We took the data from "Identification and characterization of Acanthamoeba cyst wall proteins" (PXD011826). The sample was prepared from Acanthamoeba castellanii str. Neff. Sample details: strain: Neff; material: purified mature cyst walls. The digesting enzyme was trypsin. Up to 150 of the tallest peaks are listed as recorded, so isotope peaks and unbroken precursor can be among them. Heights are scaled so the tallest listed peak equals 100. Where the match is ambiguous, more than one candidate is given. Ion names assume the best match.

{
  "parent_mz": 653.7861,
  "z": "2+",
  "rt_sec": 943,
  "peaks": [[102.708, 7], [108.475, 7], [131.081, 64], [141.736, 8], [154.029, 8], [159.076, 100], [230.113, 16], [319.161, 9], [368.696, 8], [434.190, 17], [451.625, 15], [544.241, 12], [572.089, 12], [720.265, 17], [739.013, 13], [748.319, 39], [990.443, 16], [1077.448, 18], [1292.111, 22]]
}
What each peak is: y3 at 319.161, y4 at 434.190, y6 at 748.319, y9 at 990.443, y10 at 1077.448, b2 at 159.076, b3 at 230.113, y5-18 at 544.241, a2 at 131.081
Candidate sequences:
* SAASGGQWQDGN(+0.98)K (95%)
PTMs: deamidation on N12; Monoisotopic mass: 1305.5586 Da; Error: -0.7 ppm; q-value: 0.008; Precursor neutral mass: 1305.558 Da; Residues the ladder does not order: S1-A2, G5-Q7, W8-Q9, G11-K13